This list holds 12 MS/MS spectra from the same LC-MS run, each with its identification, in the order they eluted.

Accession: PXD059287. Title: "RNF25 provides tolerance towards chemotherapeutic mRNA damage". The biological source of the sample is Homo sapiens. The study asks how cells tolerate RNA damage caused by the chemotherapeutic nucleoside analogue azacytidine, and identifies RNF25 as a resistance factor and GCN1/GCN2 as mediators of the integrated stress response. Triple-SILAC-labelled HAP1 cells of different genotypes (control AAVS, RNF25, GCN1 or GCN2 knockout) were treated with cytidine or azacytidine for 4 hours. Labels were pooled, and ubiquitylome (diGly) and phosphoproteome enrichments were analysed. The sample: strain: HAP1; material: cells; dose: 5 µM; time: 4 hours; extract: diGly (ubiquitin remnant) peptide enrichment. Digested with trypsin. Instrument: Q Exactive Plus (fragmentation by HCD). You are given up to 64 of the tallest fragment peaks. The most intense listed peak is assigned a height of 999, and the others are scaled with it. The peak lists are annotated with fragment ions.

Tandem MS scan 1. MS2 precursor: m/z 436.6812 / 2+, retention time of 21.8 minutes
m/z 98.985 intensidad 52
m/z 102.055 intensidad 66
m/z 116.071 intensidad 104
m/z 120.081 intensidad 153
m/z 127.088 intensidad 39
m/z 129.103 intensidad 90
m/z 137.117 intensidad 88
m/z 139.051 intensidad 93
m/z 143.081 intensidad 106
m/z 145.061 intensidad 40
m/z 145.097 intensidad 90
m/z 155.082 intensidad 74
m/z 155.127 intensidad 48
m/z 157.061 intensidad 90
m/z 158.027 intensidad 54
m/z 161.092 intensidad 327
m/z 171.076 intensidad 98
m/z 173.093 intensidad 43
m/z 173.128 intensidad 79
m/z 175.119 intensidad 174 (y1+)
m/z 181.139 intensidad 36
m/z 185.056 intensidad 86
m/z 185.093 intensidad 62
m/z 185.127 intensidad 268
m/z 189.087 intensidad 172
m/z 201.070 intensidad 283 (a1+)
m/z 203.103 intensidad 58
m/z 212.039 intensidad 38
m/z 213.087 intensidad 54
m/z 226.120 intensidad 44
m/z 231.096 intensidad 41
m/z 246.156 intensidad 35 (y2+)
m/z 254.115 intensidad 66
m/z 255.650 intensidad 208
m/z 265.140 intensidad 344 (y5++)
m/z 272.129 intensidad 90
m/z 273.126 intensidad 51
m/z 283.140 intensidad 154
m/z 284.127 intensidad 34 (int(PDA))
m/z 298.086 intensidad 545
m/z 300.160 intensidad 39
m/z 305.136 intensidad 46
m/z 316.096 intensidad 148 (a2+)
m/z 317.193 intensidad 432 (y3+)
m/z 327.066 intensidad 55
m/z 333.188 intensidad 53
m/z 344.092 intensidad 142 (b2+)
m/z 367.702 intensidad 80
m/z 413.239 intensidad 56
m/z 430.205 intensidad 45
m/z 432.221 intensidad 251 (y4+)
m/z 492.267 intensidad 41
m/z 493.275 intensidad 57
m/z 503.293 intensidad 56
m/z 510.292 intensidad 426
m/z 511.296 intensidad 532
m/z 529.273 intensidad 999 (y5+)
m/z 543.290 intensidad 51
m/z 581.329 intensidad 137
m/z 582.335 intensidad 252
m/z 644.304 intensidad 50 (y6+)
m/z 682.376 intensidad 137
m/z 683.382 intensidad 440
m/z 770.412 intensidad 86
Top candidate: C[+125.0477]DPDAAR, probability 90%

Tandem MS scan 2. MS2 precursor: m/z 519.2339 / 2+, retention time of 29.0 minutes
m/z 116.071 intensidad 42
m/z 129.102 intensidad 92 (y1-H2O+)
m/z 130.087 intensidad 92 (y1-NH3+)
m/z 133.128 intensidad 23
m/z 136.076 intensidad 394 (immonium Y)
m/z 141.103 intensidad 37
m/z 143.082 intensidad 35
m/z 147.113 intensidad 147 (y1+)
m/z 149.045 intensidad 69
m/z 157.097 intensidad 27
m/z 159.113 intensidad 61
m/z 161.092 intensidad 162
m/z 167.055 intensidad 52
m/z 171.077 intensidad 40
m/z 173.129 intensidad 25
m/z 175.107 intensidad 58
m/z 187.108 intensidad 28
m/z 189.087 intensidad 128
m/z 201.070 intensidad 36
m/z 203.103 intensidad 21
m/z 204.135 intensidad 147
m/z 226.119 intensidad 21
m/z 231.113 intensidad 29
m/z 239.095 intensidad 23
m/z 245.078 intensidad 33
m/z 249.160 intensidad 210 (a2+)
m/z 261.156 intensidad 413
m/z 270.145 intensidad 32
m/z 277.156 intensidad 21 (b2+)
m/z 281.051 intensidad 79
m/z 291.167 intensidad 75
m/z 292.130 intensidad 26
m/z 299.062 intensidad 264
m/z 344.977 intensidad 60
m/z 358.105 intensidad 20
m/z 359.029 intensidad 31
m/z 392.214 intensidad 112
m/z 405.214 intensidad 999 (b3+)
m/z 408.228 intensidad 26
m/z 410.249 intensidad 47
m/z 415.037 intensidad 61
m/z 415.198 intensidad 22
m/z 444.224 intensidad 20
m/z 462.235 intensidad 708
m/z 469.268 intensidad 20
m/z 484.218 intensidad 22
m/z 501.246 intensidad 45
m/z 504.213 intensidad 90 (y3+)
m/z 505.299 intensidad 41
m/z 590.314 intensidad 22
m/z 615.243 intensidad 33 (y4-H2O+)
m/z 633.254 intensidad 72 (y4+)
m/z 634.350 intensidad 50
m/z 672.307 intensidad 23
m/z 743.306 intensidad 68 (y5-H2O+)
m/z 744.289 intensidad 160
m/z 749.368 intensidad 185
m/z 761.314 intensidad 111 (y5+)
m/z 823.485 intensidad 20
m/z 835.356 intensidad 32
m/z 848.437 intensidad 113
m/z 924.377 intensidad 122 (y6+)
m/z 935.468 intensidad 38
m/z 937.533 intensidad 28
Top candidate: LYQEC[+125.0477]EK, probability 90%

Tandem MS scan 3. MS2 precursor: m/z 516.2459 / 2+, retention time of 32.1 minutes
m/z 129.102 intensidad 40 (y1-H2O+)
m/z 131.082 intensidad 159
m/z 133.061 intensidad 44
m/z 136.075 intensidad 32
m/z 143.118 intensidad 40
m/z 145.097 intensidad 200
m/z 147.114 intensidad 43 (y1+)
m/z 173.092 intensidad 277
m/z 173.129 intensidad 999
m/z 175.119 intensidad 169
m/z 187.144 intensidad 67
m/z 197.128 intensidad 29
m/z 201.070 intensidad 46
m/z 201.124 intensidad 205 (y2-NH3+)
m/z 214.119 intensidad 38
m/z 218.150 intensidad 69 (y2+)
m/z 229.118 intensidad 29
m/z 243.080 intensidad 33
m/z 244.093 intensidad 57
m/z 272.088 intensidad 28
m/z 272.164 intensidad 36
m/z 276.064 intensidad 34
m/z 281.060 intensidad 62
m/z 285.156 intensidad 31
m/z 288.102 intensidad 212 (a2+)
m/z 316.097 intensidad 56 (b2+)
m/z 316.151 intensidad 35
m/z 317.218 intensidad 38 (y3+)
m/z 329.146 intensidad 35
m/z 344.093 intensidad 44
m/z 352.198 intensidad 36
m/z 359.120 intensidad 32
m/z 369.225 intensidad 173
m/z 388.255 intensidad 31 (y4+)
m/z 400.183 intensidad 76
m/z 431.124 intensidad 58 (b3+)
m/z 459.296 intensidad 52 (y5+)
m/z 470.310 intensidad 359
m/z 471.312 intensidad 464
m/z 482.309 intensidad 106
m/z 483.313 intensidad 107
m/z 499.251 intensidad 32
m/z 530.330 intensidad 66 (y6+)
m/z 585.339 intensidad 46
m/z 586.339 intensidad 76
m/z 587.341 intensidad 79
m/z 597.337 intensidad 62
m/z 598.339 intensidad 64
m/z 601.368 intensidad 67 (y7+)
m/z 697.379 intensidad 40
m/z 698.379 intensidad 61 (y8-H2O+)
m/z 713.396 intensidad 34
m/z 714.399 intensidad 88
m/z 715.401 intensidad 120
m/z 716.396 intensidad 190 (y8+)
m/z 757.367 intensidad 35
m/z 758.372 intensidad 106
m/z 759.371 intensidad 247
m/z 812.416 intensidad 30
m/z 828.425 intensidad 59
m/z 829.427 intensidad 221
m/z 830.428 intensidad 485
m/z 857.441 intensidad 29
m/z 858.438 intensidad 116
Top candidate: SC[+125.0477]DAAAAVAK, probability 90%
Further peaks fit a co-eluting peptide: SLDQDPVVR (2+, m/z 514.77): 175.119: y1+ | 316.151: b3+ | 470.310: y4+ | 585.339: y5+ | 713.396: y6+ | 828.425: y7+

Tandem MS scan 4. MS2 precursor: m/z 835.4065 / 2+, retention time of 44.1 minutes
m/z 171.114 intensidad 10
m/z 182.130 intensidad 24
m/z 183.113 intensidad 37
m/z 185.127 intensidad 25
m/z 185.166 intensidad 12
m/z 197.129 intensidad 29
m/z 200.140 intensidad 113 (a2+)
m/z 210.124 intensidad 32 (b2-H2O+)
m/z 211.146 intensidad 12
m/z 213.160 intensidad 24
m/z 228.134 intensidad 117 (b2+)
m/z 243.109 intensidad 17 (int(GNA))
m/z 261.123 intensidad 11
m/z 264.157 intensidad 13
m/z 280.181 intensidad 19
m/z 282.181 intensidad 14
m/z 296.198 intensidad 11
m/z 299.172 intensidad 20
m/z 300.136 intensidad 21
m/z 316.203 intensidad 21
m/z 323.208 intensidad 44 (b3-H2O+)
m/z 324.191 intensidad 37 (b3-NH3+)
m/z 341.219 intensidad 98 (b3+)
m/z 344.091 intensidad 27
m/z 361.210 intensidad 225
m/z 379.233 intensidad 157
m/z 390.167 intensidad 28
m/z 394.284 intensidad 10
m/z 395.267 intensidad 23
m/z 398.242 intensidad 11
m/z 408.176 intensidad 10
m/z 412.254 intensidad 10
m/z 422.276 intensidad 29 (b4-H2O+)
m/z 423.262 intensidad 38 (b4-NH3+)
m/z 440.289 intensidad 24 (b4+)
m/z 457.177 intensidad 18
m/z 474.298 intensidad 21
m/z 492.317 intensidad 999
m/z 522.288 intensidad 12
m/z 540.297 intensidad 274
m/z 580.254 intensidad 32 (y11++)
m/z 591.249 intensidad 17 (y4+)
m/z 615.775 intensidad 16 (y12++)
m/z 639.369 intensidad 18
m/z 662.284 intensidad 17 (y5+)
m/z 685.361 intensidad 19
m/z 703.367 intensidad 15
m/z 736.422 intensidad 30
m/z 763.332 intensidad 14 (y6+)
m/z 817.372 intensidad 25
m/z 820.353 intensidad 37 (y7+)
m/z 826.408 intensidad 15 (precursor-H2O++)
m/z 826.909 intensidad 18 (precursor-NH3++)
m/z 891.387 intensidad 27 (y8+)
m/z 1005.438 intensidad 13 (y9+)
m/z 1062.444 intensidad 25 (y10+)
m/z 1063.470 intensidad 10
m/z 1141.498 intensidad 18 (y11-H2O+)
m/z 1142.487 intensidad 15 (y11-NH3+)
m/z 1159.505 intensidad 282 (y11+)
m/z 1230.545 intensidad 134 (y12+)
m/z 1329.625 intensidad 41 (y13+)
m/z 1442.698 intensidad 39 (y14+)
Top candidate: QVLVAPGNAGTAC[+125.0477]SEK, probability 90%

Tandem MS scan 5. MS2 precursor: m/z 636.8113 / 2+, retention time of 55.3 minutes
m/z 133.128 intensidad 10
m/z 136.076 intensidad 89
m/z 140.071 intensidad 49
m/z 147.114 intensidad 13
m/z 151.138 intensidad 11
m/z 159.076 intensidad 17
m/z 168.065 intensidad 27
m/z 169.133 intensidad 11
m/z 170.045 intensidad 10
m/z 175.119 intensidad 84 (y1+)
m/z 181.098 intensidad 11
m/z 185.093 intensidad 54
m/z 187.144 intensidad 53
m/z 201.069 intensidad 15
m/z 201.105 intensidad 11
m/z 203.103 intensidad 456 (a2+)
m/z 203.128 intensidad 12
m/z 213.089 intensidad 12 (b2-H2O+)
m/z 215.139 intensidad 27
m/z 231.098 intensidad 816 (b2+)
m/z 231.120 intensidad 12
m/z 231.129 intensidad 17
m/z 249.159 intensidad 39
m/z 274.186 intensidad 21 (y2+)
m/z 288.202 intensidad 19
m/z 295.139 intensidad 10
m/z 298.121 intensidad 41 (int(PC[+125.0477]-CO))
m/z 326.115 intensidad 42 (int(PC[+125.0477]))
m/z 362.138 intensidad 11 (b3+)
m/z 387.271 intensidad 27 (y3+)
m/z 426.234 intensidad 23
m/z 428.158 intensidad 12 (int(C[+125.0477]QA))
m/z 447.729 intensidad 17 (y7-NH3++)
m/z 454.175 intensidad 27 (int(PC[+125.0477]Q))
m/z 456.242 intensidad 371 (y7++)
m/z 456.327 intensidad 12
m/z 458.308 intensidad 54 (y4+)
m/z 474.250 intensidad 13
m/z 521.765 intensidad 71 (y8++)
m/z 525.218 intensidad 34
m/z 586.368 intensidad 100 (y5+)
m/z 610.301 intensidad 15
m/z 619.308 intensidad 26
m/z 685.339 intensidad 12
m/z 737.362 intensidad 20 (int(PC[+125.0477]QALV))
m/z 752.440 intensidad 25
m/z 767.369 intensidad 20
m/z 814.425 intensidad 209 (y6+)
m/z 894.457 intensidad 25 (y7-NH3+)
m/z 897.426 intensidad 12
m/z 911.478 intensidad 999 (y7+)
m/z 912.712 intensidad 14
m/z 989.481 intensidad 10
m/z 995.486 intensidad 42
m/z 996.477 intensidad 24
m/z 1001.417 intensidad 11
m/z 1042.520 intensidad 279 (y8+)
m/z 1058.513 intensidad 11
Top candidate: TEMPC[+125.0477]QALVR, probability 90%

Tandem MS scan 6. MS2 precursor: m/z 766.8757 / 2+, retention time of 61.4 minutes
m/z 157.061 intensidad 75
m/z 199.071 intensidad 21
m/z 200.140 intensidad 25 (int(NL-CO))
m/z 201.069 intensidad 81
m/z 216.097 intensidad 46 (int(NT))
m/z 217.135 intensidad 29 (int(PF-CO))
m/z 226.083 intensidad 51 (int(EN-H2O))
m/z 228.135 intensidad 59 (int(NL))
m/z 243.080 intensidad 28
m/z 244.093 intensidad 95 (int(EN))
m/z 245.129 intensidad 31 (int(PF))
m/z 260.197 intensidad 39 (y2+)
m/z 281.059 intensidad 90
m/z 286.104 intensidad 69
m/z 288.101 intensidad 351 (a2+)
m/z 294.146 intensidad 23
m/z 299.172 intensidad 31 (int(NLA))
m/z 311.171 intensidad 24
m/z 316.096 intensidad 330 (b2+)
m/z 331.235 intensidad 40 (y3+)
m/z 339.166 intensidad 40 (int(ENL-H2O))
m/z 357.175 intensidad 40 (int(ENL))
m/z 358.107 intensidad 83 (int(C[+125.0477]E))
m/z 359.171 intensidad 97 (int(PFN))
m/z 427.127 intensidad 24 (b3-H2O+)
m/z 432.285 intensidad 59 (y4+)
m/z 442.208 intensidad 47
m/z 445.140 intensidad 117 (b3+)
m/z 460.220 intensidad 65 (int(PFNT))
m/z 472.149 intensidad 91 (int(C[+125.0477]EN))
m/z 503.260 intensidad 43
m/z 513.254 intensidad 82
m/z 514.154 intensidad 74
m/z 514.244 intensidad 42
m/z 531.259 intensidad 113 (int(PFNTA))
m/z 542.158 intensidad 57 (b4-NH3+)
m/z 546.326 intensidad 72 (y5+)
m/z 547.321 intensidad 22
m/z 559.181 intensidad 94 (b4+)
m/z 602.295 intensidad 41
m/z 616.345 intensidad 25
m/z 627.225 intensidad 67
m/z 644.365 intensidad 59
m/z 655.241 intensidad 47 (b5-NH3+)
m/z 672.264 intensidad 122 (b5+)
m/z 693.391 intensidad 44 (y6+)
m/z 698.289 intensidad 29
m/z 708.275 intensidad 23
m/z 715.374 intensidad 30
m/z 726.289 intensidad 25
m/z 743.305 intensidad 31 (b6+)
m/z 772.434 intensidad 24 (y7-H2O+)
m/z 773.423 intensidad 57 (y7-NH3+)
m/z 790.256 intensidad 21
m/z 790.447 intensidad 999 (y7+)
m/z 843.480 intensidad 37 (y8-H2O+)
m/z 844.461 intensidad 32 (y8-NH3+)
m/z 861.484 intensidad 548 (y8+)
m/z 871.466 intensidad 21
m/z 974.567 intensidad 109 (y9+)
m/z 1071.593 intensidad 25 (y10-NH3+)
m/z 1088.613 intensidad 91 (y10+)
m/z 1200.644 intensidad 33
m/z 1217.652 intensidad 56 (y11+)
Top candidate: SC[+125.0477]ENLAPFNTALK, probability 90%

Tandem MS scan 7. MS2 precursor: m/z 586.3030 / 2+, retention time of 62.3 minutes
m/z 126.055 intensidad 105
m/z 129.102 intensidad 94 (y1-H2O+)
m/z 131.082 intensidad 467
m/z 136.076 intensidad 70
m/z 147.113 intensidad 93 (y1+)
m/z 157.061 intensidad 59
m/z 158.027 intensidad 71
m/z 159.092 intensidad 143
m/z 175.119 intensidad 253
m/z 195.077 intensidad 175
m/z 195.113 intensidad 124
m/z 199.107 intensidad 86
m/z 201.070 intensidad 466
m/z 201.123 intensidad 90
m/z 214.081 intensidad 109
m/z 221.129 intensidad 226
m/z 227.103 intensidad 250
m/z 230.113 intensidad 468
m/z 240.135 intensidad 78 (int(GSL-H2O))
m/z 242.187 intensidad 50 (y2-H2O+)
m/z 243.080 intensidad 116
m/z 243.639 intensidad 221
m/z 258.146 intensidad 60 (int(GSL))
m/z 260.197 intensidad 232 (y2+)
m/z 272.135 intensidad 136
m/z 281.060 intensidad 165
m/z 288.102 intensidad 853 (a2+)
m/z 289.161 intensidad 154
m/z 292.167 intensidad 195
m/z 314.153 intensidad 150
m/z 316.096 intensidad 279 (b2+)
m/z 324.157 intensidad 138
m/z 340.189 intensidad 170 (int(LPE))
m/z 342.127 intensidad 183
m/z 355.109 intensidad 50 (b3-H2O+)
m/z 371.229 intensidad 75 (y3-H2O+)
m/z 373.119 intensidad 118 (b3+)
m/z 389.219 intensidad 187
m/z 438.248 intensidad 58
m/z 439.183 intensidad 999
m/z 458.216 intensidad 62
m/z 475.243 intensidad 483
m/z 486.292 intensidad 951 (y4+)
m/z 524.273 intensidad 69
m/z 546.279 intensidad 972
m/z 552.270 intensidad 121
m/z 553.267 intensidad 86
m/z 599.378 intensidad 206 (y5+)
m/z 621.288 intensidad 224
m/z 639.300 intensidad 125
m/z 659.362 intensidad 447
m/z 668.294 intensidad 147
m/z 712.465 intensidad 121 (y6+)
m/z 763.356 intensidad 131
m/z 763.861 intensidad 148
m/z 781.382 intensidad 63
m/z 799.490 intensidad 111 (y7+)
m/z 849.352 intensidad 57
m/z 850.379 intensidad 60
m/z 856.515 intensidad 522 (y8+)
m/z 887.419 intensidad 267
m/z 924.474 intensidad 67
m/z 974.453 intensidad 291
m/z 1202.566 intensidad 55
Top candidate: SC[+125.0477]GSLLPELK, probability 90%

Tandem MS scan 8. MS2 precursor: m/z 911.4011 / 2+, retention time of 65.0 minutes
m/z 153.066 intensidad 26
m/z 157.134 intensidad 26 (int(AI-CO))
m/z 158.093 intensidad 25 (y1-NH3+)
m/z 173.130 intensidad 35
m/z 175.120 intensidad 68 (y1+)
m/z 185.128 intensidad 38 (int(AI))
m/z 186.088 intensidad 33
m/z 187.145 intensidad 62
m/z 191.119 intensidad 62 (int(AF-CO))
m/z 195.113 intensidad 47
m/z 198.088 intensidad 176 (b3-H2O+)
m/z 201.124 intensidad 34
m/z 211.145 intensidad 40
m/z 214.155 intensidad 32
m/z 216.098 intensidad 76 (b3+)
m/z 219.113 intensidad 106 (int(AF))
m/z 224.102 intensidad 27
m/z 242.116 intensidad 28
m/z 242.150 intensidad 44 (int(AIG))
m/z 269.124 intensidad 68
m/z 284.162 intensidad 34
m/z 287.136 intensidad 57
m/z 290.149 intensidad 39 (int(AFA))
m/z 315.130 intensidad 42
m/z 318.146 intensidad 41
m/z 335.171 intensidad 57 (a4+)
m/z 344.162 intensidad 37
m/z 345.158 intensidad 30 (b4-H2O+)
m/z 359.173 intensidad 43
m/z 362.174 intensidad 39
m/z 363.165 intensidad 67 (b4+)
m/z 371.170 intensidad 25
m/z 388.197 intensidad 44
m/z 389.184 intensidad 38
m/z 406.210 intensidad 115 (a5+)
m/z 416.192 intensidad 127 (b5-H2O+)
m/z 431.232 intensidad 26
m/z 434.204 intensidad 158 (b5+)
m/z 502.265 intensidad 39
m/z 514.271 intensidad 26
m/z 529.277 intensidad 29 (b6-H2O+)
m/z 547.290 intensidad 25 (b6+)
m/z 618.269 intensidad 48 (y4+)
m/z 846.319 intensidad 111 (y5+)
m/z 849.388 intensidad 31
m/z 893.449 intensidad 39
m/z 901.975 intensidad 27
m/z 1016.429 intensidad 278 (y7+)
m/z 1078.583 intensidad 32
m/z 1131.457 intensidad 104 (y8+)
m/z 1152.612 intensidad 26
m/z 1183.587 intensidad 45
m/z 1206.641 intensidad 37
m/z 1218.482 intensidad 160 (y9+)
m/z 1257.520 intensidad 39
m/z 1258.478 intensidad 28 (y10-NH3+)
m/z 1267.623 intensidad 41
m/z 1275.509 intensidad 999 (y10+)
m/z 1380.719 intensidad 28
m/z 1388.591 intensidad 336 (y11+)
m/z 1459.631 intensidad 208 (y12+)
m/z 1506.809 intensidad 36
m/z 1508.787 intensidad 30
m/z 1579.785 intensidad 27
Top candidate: GSAFAIGSDGLC[+125.0477]C[+125.0477]QSR, probability 90%

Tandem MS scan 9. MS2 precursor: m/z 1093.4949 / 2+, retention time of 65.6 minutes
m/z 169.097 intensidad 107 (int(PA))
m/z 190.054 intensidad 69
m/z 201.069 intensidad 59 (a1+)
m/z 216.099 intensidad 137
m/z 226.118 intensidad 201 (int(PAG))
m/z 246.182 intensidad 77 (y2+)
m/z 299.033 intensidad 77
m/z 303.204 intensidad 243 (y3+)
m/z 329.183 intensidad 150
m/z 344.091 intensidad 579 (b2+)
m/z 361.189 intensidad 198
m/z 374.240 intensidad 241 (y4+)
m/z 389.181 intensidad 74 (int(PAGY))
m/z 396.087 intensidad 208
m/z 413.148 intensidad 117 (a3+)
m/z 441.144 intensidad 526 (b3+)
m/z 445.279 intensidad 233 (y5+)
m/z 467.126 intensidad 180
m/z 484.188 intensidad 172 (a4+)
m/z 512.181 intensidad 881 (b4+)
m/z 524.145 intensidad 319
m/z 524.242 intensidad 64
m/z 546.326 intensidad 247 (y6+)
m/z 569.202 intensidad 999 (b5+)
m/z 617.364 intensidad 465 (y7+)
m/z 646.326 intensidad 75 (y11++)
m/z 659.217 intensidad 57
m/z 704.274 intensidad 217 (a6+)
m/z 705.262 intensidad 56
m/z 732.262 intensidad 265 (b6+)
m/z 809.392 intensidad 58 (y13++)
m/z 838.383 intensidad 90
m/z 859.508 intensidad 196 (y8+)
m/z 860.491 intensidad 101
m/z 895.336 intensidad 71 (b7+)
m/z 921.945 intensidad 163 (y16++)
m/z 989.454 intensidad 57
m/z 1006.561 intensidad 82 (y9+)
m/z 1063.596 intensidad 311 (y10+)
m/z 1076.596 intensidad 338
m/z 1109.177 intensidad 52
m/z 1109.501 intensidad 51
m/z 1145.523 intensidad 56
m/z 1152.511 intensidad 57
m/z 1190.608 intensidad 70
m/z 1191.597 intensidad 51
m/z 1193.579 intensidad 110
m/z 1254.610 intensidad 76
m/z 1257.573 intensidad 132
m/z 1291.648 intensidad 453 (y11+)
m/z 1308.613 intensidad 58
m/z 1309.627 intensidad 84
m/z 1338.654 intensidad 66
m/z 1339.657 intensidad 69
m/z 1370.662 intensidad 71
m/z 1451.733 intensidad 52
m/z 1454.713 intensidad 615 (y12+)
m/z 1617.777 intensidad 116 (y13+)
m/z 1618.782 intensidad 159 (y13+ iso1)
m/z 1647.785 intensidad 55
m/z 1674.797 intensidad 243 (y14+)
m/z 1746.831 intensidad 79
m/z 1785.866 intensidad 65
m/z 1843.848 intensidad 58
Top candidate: C[+125.0477]DPAGYYC[+125.0477]GFK[+114.0429]ATAAGVK, probability 90%

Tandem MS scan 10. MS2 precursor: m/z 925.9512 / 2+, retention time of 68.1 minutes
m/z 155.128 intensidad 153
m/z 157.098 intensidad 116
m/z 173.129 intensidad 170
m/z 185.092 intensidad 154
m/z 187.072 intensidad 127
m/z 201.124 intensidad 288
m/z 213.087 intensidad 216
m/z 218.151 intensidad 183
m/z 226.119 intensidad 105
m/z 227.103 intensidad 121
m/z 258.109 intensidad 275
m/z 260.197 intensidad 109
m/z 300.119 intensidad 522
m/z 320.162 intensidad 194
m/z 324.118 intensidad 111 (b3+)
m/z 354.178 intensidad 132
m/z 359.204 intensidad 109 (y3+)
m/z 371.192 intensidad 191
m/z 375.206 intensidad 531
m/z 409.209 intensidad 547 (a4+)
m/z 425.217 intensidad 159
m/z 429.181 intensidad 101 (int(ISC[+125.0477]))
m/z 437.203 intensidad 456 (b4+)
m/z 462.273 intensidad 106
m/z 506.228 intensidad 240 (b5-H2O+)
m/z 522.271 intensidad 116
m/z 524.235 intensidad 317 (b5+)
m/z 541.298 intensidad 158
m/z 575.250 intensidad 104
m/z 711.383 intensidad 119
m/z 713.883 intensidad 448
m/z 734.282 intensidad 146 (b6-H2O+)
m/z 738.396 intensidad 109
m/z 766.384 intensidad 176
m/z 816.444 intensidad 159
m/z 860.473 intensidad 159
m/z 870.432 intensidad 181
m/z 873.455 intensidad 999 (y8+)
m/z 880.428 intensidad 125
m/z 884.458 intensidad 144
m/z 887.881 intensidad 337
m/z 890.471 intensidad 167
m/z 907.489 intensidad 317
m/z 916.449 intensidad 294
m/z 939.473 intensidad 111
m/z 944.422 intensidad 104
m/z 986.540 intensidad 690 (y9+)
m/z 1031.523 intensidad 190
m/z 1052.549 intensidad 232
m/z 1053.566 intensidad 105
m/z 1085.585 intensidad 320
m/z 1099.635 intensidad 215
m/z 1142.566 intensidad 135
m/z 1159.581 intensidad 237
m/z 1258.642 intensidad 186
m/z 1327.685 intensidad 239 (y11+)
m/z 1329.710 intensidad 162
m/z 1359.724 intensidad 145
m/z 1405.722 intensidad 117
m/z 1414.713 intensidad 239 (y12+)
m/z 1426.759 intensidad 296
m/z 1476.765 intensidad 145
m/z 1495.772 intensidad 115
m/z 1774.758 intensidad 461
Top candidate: [-17.0265]-QPDISC[+125.0477]ILGTGGK[+114.0429]SPR, probability 90%

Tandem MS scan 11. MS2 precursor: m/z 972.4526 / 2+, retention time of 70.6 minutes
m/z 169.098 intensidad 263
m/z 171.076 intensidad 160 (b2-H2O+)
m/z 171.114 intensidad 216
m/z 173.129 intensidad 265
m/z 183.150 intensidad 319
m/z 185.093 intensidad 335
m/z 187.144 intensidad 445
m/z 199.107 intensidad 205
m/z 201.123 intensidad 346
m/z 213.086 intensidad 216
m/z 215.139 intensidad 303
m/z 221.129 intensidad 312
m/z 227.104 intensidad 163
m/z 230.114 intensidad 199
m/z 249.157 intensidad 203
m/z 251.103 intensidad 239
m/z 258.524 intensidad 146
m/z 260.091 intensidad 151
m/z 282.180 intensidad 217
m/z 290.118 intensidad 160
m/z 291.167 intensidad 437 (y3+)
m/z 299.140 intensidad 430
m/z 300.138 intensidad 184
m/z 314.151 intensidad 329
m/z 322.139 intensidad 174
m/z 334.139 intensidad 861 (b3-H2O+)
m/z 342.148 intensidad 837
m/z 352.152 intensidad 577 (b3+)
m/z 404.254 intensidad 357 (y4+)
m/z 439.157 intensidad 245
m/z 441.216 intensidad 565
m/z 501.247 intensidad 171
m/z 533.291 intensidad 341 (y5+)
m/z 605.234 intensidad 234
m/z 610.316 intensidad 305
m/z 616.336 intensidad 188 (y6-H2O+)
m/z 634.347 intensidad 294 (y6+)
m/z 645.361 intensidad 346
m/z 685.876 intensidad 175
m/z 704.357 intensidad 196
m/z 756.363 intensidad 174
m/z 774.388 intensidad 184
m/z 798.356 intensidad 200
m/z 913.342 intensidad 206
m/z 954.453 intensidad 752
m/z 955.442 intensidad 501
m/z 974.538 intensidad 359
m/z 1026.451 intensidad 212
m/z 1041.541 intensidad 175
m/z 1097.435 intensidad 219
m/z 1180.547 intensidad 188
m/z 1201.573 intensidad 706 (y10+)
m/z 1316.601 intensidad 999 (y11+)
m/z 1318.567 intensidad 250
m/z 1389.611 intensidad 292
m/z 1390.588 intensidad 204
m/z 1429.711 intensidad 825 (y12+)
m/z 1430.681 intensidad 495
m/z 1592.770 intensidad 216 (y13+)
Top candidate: TSYYLDC[+125.0477]PELTEIGSK, probability 90%

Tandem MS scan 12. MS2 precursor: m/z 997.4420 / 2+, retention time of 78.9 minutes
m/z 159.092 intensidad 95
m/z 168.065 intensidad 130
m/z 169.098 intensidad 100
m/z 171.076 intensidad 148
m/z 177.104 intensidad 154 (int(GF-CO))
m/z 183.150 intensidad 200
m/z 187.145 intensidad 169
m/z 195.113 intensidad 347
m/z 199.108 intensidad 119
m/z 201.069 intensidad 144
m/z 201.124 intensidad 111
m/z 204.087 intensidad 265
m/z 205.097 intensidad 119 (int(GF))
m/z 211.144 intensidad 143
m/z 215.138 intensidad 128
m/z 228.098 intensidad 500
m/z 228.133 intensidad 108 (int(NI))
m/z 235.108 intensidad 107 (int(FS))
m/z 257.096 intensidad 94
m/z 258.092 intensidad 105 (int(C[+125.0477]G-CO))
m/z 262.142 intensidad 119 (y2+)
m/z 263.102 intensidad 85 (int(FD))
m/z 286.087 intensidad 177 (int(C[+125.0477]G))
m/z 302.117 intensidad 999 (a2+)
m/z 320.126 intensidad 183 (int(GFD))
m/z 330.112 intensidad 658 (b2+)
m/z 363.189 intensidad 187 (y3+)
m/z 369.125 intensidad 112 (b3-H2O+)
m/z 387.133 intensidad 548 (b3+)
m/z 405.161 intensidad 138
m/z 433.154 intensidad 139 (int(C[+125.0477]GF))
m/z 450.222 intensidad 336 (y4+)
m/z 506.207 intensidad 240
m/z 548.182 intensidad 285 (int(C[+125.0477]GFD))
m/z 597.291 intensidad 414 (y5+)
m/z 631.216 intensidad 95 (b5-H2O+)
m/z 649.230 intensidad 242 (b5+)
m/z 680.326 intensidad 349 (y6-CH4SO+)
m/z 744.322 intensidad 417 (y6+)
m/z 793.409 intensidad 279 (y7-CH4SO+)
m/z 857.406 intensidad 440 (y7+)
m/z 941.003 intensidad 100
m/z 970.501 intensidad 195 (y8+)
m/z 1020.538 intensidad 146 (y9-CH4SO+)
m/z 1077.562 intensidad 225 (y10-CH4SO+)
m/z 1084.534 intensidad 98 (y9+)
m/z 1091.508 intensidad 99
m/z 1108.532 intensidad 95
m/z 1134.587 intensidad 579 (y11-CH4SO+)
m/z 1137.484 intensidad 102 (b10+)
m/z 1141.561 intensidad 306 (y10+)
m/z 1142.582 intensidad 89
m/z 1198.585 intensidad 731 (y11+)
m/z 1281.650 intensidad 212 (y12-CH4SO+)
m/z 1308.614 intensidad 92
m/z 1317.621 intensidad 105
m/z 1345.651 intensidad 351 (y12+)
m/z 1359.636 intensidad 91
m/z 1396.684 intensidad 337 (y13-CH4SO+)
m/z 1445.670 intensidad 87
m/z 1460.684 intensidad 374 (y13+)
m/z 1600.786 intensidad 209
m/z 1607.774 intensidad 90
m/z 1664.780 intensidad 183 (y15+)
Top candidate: TC[+125.0477]GFDFGGNIIM[+15.9949]FSTDK, probability 90%